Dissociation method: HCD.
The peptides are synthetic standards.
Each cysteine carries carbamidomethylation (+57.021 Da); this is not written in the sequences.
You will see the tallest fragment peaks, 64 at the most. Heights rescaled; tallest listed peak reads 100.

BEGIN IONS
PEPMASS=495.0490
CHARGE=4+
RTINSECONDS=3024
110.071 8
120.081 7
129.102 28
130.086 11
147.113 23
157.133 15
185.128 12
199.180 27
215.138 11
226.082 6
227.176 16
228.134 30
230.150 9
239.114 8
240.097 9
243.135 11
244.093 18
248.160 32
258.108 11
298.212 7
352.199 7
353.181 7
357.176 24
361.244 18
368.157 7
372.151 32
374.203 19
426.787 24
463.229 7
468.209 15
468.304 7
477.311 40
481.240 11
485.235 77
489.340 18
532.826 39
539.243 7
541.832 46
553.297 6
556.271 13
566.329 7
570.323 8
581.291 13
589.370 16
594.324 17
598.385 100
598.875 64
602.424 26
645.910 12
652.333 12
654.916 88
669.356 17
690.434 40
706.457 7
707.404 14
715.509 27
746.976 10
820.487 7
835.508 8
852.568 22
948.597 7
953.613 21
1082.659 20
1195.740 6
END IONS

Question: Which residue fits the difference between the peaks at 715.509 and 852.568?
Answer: Between the peaks lies a gap of 137.059, matching histidine (H), for which the residue mass is 137.059.

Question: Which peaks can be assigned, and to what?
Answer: {"147.11": "y1+", "248.16": "y2+", "361.24": "y3+", "489.34": "y4+", "602.42": "y5+", "715.51": "y6+", "852.57": "y7+", "426.79": "y7++", "953.61": "y8+", "477.31": "y8++", "1082.66": "y9+", "541.83": "y9++", "1195.74": "y10+", "654.92": "y11++", "690.43": "y12++", "746.98": "y13++", "228.13": "b2+", "357.18": "b3+", "485.24": "b4+", "669.36": "b6+", "129.10": "y1-H2O+", "130.09": "y1-NH3+", "230.15": "y2-H2O+", "468.30": "y8-H2O++", "532.83": "y9-H2O++", "589.37": "y10-H2O++", "645.91": "y11-H2O++", "468.21": "b4-NH3+", "581.29": "b5-NH3+", "652.33": "b6-NH3+", "157.13": "int(LA-CO)", "185.13": "int(LA)", "199.18": "int(LL-CO)", "215.14": "int(LT)", "226.08": "int(NE-H2O)", "227.18": "int(LL)", "239.11": "int(TH)", "240.10": "int(EQ-H2O)", "243.14": "int(LE)", "244.09": "int(NE)", "258.11": "int(EQ)", "298.21": "int(LAL)", "352.20": "int(THL)", "368.16": "int(ETH)", "372.15": "int(NEQ)", "481.24": "int(LETH)", "110.07": "Imm-H"}

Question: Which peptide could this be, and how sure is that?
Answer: INEQLALLETHLLKLTK
Probability: 0.99

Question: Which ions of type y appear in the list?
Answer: y1, y2, y3, y4, y5, y6, y7, y8, y9, y10, y11, y12 and y13.